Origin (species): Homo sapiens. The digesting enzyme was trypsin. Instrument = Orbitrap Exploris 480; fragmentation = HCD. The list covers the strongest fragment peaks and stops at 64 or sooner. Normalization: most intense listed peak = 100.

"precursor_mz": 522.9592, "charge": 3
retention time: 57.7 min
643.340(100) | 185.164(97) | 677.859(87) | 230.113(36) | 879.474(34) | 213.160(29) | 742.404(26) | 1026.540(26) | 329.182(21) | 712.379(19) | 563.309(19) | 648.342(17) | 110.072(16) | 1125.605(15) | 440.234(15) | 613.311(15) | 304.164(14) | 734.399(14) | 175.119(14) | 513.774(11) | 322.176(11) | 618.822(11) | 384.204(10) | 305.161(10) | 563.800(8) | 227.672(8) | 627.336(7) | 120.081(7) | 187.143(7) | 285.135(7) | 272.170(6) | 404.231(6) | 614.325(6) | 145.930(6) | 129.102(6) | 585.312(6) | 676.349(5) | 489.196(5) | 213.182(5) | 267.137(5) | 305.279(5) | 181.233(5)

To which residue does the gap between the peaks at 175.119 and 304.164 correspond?
Gap: 129.045 | Match: glutamate (E) | Residue mass: 129.043

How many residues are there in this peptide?
Residues: 13.

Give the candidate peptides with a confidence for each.
VITQVFHVPLEER, 99%

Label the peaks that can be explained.
110.072 [immonium H], 120.081 [immonium F], 175.119 [y1], 185.164 [a2], 213.160 [b2], 230.113 [int(TQ)], 285.135 [int(FH)], 304.164 [y2], 322.176 [y5^2], 329.182 [int(TQV)], 384.204 [int(VFH)], 404.231 [b7-18^2], 440.234 [y7^2], 513.774 [y8^2], 563.309 [y9^2], 618.822 [y10-17^2], 627.336 [y10^2], 643.340 [y5], 677.859 [y11^2], 734.399 [y12^2], 742.404 [y6], 879.474 [y7], 1026.540 [y8], 1125.605 [y9]

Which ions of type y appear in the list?
y1, y2, y5, y6, y7, y8, y9, y10, y11 and y12.

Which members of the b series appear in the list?
b2.

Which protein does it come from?
Vigilin (HDLBP, Q00341), residues 75 to 87.

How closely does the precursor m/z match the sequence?
Theory gives m/z 522.9595; the error is then -0.5 ppm.